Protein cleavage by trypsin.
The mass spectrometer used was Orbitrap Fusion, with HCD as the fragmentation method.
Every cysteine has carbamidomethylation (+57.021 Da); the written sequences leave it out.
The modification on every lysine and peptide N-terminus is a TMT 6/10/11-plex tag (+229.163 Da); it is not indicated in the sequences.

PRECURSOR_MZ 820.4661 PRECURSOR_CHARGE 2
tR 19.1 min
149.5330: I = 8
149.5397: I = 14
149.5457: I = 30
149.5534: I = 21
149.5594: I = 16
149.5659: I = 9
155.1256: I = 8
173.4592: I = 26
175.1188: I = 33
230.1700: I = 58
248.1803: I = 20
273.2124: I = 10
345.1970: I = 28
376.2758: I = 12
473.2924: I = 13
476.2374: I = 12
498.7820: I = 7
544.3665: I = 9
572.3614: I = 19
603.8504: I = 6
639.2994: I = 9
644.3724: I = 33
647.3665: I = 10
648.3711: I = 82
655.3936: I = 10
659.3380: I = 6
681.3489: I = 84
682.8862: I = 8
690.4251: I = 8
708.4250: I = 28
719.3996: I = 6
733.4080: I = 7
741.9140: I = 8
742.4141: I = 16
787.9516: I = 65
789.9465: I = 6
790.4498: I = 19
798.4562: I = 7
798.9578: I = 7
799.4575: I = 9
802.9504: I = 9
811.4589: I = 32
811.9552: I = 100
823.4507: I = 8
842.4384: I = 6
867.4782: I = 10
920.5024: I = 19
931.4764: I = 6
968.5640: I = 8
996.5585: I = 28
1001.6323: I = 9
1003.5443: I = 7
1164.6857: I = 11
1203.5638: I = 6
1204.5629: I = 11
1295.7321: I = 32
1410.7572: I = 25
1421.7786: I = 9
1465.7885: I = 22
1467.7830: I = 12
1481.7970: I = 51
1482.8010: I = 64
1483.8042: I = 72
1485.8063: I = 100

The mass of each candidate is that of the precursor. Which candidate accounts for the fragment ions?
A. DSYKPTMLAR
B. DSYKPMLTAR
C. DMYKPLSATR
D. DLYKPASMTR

C. Matched ions (b and y): 6 for A, 7 for B, 14 for C and 7 for D.

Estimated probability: 99%
Identified fragments: 175.1188 (y1); 644.3724 (y6); 1001.6323 (y7); 1164.6857 (y8); 1295.7321 (y9); 648.3711 (y9^2+); 345.1970 (b1); 476.2374 (b2); 639.2994 (b3); 996.5585 (b4); 603.8504 (b6^2+); 647.3665 (b7^2+); 682.8862 (b8^2+); 733.4080 (b9^2+); 968.5640 (a4); 811.4589 (precursor-H2O^2+); 811.9552 (precursor-NH3^2+); 230.1700 (cleaved tag)
Looks chimeric with: ATAVM[Oxidation]PDGQFK (2+), giving 376.2758 (y1); 473.2924 (b3); 572.3614 (b4); 708.4250 (y4); 719.3996 (b5); 823.4507 (y5); 920.5024 (y6); 931.4764 (b7)